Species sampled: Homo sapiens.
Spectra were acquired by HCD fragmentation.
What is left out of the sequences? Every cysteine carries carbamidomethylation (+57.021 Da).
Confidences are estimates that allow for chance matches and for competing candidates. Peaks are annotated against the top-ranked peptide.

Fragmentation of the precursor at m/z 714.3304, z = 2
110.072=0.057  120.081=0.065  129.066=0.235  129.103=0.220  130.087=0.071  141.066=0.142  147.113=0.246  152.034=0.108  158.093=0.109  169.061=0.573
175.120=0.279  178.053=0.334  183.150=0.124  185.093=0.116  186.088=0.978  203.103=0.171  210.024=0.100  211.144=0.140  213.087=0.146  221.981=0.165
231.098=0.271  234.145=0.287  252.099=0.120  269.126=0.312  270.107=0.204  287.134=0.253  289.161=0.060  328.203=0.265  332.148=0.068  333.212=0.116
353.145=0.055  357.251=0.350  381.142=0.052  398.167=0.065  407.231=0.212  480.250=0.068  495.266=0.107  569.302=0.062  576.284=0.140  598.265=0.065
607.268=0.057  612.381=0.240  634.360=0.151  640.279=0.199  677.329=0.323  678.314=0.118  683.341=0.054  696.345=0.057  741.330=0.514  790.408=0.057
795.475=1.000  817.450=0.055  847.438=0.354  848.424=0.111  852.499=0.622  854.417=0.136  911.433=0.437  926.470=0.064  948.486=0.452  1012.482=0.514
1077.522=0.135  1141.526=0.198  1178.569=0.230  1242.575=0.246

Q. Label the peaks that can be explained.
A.
129.10 y1-H2O
130.09 y1-NH3
147.11 y1
158.09 a2
169.06 b2-NH3
186.09 b2
234.15 y2
269.13 b3-H2O
270.11 b3-NH3
287.13 b3
332.15 internal-TET
333.21 y3
398.17 b4-H2O
480.25 y4
576.28 y5-CH4SO
640.28 y5
677.33 y6-CH4SO
741.33 y6
847.44 y8-CH4SO
854.42 y7
911.43 y8
948.49 y9-CH4SO
1012.48 y9
1077.52 y10-CH4SO
1141.53 y10
1178.57 y11-CH4SO
1242.58 y11

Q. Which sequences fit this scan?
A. GQTETGLTCM(ox)VSK
Confidence in the match: 99%